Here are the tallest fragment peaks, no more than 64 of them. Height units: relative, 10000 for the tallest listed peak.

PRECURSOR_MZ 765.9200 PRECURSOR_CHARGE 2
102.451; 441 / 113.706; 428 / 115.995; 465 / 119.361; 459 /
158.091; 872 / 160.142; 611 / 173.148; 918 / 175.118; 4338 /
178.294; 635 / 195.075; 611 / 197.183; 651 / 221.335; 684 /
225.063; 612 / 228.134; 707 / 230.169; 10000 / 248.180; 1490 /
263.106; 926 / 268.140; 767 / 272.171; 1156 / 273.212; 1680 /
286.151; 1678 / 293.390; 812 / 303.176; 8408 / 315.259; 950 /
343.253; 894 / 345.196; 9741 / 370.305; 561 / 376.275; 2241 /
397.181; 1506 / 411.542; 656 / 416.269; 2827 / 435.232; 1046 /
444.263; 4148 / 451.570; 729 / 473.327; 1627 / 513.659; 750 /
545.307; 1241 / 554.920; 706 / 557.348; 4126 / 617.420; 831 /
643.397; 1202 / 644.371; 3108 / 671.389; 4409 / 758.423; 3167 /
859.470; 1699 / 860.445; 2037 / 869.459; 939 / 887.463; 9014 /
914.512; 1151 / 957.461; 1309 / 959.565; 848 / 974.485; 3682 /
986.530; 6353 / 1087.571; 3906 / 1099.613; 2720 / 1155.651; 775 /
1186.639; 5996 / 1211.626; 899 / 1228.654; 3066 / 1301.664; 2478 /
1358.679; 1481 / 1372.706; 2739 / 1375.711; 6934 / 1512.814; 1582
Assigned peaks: 158.09 = y1-NH3, 175.12 = y1, 228.13 = int. LN, 230.17 = tag ion, 286.15 = y2-NH3, 303.18 = y2, 345.20 = b1, 416.27 = a2, 444.26 = b2, 545.31 = y4, 557.35 = b3, 643.40 = a4, 644.37 = y5, 671.39 = b4, 758.42 = b5, 859.47 = a6, 860.45 = y7, 869.46 = b6-H2O, 887.46 = b6, 957.46 = y8-NH3, 974.49 = y8, 986.53 = b7, 1087.57 = y9, 1099.61 = b8, 1186.64 = y10, 1211.63 = b9-NH3, 1228.65 = b9
Leading candidate: [+229.1629]-DVLNSEVLEQR
Assignment confidence: almost certain
Theoretical neutral mass: 1529.8252 Da
Mass error: +0.1 ppm
Intensity explained: 70%
Cleavages seen: 10 of 10
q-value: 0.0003
Taxon: Canis lupus

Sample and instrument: Species: Canis lupus familiaris. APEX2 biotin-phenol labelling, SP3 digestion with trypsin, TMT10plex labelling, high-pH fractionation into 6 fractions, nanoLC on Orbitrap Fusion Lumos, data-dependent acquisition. Experimental condition: strain: MDCK-II. Enzyme used for proteolysis: trypsin. The instrument in this experiment was Orbitrap Fusion Lumos.